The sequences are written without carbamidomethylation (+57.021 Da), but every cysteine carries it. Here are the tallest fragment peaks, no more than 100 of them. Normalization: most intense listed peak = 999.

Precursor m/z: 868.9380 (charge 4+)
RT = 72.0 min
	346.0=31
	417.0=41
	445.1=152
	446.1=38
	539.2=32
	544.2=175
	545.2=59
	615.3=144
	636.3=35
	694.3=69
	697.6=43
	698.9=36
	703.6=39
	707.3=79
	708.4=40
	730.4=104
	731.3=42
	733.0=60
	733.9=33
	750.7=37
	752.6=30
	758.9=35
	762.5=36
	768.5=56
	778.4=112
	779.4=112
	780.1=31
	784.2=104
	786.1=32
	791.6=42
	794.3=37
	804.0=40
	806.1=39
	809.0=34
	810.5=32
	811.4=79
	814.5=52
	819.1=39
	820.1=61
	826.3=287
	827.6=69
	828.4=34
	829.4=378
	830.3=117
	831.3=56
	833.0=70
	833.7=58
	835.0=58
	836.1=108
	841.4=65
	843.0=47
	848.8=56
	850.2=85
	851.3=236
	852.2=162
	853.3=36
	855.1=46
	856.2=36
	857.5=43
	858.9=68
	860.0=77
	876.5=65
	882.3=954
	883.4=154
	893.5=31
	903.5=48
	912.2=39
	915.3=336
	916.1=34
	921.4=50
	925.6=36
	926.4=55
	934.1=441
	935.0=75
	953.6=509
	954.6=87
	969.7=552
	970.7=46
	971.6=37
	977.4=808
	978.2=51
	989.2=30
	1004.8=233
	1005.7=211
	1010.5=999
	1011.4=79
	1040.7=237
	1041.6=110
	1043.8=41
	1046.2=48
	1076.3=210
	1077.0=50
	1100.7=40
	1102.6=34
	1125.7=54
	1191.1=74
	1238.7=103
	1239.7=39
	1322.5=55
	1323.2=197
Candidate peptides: {"(+42.01)-STDVVADVPAPEVAAAADPVVETTAEPAAGDAKPAK": "99%"}
Mods: acetylation on the N-terminus
Chemical formula: C150H242N38O56
Monoisotopic mass: 3471.7257 Da
Precursor error: -0.8 ppm
Intensity explained: 60%
Bonds covered: 13 of 35
Neutral mass: 3471.723 Da
Fragment matches: b3 at 346.0; b4 at 445.1; b4 isotope at 446.1; b5 at 544.2; b5 isotope at 545.2; b6 at 615.3; b7 at 730.4; b7 isotope at 731.3; y16++ at 778.4; y26+++ at 826.3; b8 at 829.4; b8 isotope at 830.3; y28+++ at 882.3; y29+++ at 915.3; b9 at 926.4; y19++ at 934.1; y30+++ at 953.6; y20++ at 969.7; y31+++ at 977.4; y21++ or y32-NH3+++ at 1004.8; y32+++ at 1010.5; y22++ at 1040.7; y23++ at 1076.3; y26++ at 1238.7

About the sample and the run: Proteolytic enzyme: trypsin. Ion dissociation was performed by CID. Fragment masses are of low resolution, good to about 0.5 m/z.